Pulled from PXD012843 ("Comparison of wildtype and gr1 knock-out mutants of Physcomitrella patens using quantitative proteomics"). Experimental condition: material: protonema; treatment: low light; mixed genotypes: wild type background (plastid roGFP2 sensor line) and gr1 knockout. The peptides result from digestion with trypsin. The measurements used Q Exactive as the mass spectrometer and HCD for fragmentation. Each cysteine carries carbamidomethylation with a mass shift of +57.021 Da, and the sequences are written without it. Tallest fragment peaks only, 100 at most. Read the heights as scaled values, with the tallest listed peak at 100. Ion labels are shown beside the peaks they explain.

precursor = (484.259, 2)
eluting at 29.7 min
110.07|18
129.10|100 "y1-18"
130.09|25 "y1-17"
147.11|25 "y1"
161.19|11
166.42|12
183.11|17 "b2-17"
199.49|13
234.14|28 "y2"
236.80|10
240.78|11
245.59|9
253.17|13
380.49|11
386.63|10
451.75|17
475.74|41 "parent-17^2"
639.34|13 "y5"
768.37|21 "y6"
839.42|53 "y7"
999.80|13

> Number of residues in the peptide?
8 amino acid residues.

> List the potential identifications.
KAEEYLSK
Assignment confidence: 99%
Alternative assignments: none in contention

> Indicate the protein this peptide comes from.
NAD(P)-binding domain-containing protein (LOC112292471, A9TK47), residues 159 to 166.

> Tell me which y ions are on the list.
y1, y2, y5, y6 and y7.

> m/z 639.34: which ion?
mz=639.34; ion=y5; description=the last 5 residues (EYLSK), charge 1+